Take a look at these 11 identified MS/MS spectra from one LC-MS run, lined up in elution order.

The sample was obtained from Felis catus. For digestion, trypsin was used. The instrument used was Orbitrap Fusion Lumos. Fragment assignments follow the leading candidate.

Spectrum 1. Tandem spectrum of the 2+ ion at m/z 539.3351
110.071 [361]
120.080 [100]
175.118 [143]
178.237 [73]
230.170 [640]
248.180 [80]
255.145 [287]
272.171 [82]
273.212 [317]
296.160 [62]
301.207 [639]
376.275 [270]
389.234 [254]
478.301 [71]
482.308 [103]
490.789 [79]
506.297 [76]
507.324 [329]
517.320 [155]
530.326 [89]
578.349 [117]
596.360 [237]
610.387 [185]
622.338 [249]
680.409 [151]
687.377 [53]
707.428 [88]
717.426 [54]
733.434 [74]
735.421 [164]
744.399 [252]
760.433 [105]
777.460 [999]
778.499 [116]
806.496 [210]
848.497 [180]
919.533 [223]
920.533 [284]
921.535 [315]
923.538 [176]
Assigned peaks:
175.118: y1
272.171: y2
482.308: y4
680.409: y6
777.460: y7
389.234: y7^2
301.207: b1
596.360: b4
806.496: b6
255.145: y2-17
760.433: y7-17
578.349: b4-18
273.212: a1
778.499: a6
530.326: precursor-18^2
296.160: int PPT
506.297: int PPTPL
230.170: whole tag
Best candidate: (tmt)-APPTPLPR - 99%
Chemical formula: C47[13C]4H85N12[15N]O12
Source protein: V-type proton ATPase subunit a (ATP6V0A4, A0ABI7WKZ2)
Residues the ladder does not order: P3-T4, P5-L6

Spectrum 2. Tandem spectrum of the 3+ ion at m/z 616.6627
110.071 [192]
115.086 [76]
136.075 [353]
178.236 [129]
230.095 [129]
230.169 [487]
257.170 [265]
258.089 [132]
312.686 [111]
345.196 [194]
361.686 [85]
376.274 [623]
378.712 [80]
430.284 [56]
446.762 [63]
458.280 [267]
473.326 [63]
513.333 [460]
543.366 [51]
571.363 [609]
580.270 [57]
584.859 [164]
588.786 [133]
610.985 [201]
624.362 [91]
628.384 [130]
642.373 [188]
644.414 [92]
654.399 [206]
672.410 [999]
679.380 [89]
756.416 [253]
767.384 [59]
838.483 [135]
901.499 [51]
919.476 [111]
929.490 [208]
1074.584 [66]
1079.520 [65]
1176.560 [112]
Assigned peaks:
376.274: y1
513.333: y2
257.170: y2^2
642.373: y3
756.416: y4
378.712: y4^2
919.476: y5
1079.520: y6
1176.560: y7
588.786: y7^2
345.196: b1
458.280: b2
571.363: b3
672.410: b4
929.490: b6
624.362: y3-18
312.686: y3-18^2
580.270: y7-17^2
654.399: b4-18
430.284: a2
543.366: a3
644.414: a4
901.499: a6
610.985: precursor-17^3
230.095: int PC(cam)-28
258.089: int PC(cam)
110.071: imm. H
136.075: imm. Y
230.169: whole tag
Best candidate: (tmt)-DLLTPC(cam)YNEHK(tmt) - 99%
Chemical formula: C76[13C]8H132N18[15N]2O24S
Source protein: Beta-hexosaminidase subunit beta (HEXB, P49614)
Residues the ladder does not order: none

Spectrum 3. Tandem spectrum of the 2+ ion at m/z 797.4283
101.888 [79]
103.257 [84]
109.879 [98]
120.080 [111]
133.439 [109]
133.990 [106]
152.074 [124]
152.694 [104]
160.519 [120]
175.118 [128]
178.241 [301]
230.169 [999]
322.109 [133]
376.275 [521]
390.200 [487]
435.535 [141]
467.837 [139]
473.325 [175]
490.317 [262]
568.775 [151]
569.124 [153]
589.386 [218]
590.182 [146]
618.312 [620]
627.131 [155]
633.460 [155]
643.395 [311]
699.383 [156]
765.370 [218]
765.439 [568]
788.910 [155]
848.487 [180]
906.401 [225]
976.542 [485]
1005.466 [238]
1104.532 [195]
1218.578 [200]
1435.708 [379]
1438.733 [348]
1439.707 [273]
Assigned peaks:
376.275: y1
490.317: y2
589.386: y3
848.487: y5
976.542: y7
390.200: b1
618.312: b3
906.401: b6
1005.466: b7
1104.532: b8
1218.578: b9
788.910: precursor-17^2
230.169: whole tag
Best candidate: (tmt)-C(cam)LDGAC(cam)VVNK(tmt) - 99%
Chemical formula: C61[13C]8H118N16[15N]2O20S2
Source protein: EGF-like domain-containing protein (LRP1, A0ABI7YCZ1)
Residues the ladder does not order: L2-D3, G4-A5

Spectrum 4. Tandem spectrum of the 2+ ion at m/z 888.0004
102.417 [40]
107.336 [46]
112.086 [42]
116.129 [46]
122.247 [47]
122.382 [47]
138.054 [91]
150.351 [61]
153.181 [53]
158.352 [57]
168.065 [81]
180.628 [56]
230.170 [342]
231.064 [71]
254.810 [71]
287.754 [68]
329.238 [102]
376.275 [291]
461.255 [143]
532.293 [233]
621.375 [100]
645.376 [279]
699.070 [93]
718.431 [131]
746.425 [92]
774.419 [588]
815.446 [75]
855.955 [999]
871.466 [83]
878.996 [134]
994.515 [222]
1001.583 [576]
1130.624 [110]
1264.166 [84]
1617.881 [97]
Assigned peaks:
376.275: y1
718.431: y4
1001.583: y7
1130.624: y8
461.255: b3
532.293: b4
645.376: b5
774.419: b6
871.466: b7
746.425: a6
878.996: precursor-18^2
230.170: whole tag
Best candidate: (tmt)-SGSALEPSVENVK(tmt) - 99%
Chemical formula: C71[13C]8H133N17[15N]2O26
Source protein: protein-serine/threonine phosphatase (PPM1B, A0ABI7XXW5)
Residues the ladder does not order: S1-S3, S8-V9, E10-V12

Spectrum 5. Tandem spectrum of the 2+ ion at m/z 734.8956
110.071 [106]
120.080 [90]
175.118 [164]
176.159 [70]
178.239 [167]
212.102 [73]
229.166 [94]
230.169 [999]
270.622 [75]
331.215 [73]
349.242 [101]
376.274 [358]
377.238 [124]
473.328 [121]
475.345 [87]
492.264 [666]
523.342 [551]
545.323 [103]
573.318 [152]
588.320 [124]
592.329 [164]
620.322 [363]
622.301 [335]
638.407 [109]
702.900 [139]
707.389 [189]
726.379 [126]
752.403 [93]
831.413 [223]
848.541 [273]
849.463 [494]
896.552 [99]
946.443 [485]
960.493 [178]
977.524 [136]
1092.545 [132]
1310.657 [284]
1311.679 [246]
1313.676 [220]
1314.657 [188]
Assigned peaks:
376.274: y1
523.342: y2
849.463: y5
977.524: y6
1092.545: y7
377.238: b1
492.264: b2
620.322: b3
831.413: b5
946.443: b6
960.493: y6-17
349.242: a1
592.329: a3
726.379: precursor-17^2
212.102: int PN
120.080: imm. F
230.169: whole tag
Best candidate: (tmt)-FDQPNDFK(tmt) - 99%
Chemical formula: C62[13C]8H103N13[15N]2O19
Source protein: Heparan sulfate proteoglycan 2 (HSPG2, A0ABI8AJX6)
Residues the ladder does not order: P4-N5

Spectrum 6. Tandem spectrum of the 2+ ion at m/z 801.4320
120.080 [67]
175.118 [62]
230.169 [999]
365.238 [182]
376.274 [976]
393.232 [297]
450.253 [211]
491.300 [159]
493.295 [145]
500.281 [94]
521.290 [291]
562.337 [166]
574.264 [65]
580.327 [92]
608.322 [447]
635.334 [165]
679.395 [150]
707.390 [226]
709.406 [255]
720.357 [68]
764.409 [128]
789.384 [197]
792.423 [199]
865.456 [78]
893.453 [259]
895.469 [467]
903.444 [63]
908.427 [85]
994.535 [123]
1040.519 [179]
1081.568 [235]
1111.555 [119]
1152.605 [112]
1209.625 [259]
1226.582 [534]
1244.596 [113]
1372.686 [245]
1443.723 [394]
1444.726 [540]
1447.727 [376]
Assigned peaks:
376.274: y1
491.300: y2
562.337: y3
709.406: y4
895.469: y6
994.535: y7
1081.568: y8
1152.605: y9
1209.625: y10
393.232: b1
450.253: b2
521.290: b3
608.322: b4
707.390: b5
764.409: b6
893.453: b7
1040.519: b8
1111.555: b9
1226.582: b10
365.238: a1
493.295: a3
580.327: a4
679.395: a5
865.456: a7
792.423: precursor-18^2
120.080: imm. F
230.169: whole tag
Best candidate: (tmt)-YGASVGEFADK(tmt) - 99%
Chemical formula: C67[13C]8H114N14[15N]2O22
Source protein: ATP synthase subunit b (ATP5PB, A0ABI7Z181)
Residues the ladder does not order: none

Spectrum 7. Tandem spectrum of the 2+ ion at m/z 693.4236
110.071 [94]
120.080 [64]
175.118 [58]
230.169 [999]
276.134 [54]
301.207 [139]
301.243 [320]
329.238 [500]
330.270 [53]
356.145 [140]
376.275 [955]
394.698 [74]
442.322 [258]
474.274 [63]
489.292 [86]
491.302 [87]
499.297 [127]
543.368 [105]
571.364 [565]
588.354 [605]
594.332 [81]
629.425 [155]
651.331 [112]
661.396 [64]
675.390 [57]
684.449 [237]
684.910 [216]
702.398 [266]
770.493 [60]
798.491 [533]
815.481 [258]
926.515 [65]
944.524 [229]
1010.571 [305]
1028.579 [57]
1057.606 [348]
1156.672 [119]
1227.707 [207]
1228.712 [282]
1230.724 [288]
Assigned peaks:
376.275: y1
491.302: y2
588.354: y3
702.398: y4
815.481: y5
944.524: y6
1057.606: y7
329.238: b1
442.322: b2
571.364: b3
684.449: b4
798.491: b5
1010.571: b7
474.274: y2-17
926.515: y6-18
301.243: a1
543.368: a3
770.493: a5
684.910: precursor-17^2
230.169: whole tag
Best candidate: (tmt)-VIELNPDK(tmt) - 99%
Chemical formula: C57[13C]8H110N12[15N]2O18
Source protein: FAD/NAD(P)-binding domain-containing protein (CBLIF, A0ABI7X8H4)
Residues the ladder does not order: none

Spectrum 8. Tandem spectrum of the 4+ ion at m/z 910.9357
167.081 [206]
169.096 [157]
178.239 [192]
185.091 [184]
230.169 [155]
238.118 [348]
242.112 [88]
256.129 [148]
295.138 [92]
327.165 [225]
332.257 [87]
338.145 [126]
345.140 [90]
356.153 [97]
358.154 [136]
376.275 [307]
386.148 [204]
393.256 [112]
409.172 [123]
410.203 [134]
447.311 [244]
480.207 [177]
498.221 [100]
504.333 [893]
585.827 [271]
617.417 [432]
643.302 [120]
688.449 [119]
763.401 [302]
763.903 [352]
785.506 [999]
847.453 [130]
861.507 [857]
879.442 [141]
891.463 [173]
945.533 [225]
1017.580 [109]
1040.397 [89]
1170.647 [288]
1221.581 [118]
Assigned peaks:
376.275: y1
447.311: y2
504.333: y3
617.417: y4
688.449: y5
785.506: y6
393.256: y6^2
945.533: y7
1170.647: y10
585.827: y10^2
763.401: y15^2
498.221: b5
409.172: b4-18
480.207: b5-18
167.081: int PS-18
169.096: int AP
185.091: int PS
238.118: int PSA-18
242.112: int GSP
256.129: int PSA
327.165: int PSAA
345.140: int SGAE
356.153: int PGGGS
386.148: int PGAC(cam)
410.203: int PSAPG
230.169: whole tag
763.903: y15^2 13C
Best candidate: (ac)-AEPSAATQSPSVSSSSSGAEPSAPGGGSPGAC(cam)PALGAK(tmt) - 90%
Chemical formula: C147[13C]4H243N42[15N]O59S
Source protein: Reticulon (RTN3, A0ABI8AGP9)
Residues the ladder does not order: A1-A5, A6-A23, P24-S28, P29-A31

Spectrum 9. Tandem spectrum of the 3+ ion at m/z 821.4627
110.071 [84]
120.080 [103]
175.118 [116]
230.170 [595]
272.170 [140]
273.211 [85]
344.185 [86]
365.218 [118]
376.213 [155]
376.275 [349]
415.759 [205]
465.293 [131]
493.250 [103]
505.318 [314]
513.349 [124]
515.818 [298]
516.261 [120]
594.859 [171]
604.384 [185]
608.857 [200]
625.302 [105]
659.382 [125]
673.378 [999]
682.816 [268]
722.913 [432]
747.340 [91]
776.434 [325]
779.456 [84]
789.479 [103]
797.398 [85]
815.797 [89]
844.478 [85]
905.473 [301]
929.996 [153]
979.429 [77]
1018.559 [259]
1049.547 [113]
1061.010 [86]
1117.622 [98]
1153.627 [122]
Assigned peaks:
376.275: y1
505.318: y2
604.384: y3
776.434: y5
905.473: y6
1018.559: y7
1117.622: y8
415.759: b3^2
465.293: b4^2
515.818: b5^2
608.857: b6^2
673.378: b7^2
722.913: b8^2
779.456: b9^2
929.996: b12^2
230.170: whole tag
Best candidate: (tmt)-NK(tmt)EVTWEVLEGDVEK(tmt) - 99%
Chemical formula: C102[13C]12H183N22[15N]3O34
Source protein: Small RNA binding exonuclease protection factor La (SSB, A0ABI7ZJN1)
Residues the ladder does not order: N1-E3, G11-D12

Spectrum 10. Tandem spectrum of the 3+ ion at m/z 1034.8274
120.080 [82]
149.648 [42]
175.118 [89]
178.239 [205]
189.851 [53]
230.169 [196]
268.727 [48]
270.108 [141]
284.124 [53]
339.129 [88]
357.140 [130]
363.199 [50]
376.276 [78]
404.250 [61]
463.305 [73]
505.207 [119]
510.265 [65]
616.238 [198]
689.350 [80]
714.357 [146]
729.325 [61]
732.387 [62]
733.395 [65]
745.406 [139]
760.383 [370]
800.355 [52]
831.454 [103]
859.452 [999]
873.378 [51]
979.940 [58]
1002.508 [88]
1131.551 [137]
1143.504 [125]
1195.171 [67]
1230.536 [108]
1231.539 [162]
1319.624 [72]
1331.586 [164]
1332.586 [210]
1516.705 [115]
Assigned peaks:
175.118: y1
363.199: y3
510.265: y4
714.357: y6
1143.504: y10
1230.536: y11
1331.586: y12
689.350: b5
760.383: b6
859.452: b7
732.387: a6
831.454: a7
270.108: int PGD
357.140: int PGDS
616.238: int PGDSMQ
120.080: imm. F
230.169: whole tag
1231.539: y11 13C
1332.586: y12 13C
Best candidate: (tmt)-MGPSSAVPGDSMQLAITSGNEEGFFSTR - 90%
Chemical formula: C129[13C]4H209N34[15N]O46S2
Source protein: Fibulin-1 (FBLN1, A0ABI7Y0T1)
Residues the ladder does not order: M1-S5, P8-I16, G19-E22, G23-F24, S26-T27

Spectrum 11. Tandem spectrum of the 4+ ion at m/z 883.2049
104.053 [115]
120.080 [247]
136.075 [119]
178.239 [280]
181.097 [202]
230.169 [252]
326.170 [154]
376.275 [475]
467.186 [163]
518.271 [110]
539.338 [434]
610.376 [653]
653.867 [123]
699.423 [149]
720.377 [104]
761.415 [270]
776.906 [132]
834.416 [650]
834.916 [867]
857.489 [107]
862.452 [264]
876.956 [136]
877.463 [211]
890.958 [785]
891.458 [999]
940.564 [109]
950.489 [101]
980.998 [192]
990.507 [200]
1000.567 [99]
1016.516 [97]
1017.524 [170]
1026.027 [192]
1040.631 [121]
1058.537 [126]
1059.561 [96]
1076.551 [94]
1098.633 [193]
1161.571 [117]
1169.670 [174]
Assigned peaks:
376.275: y1
539.338: y2
610.376: y3
699.423: b5
1098.633: b9
1169.670: b10
653.867: b11^2
776.906: b13^2
834.416: b14^2
890.958: b15^2
980.998: b17-18^2
1016.516: b18-18^2
326.170: int DLP
104.053: imm. M
136.075: imm. Y
230.169: whole tag
834.916: b14^2 13C
891.458: b15^2 13C
Best candidate: (tmt)-VADALTQAVAHMDDLPTAM(ox)SALSDLHAYK(tmt) - 90%
Chemical formula: C148[13C]8H251N37[15N]2O49S2
Residues the ladder does not order: V1-L5, T6-V9, M12-D13, P16-H26